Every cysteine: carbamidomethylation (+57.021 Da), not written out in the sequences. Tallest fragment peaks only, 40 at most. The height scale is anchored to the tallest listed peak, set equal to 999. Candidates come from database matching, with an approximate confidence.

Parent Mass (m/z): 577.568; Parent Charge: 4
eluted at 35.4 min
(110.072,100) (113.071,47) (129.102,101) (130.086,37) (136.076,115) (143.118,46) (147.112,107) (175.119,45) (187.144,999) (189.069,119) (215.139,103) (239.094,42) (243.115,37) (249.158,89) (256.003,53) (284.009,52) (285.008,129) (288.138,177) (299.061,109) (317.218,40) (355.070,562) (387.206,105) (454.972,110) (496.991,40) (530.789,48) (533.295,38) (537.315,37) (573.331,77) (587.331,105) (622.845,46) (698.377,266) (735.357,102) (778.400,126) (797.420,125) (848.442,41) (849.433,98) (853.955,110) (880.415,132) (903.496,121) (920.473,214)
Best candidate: TIGMVVIHKTGHIAAGTSTN(deam)GIK [90%]
PTMs: deamidation on N20 | Chemical formula: C100H171N29O31S | Calculated mass: 2306.2417 Da | Intensity explained: 59% | Taxon: Homo sapiens | Precursor neutral mass: 2306.243 Da | Stretches of unproven order: T1-I2, G3-V5, H8-I13, G16-S18, T19-N20, G21-I22
Ions assigned:
- y1 +K, 147.112
- y3 +GI, 317.218
- y5 +TN(deam), 533.295
- y8 +GTS, 778.400
- y9 +A, 849.433
- y10 +A, 920.473
- y16^2, 797.420
- y17^2 +I, 853.955
- y18^2 +V, 903.496
- y21^3 +GMV, 698.377
- b2 +TI, 215.139
- y1-H2O, 129.102
- y1-NH3, 130.086
- a2, 187.144
- GM internal, 189.069
- GMV internal, 288.138
- GMVV internal, 387.206
- immonium H, 110.072

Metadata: Organism of origin: Homo sapiens. Fragmentation was done with HCD.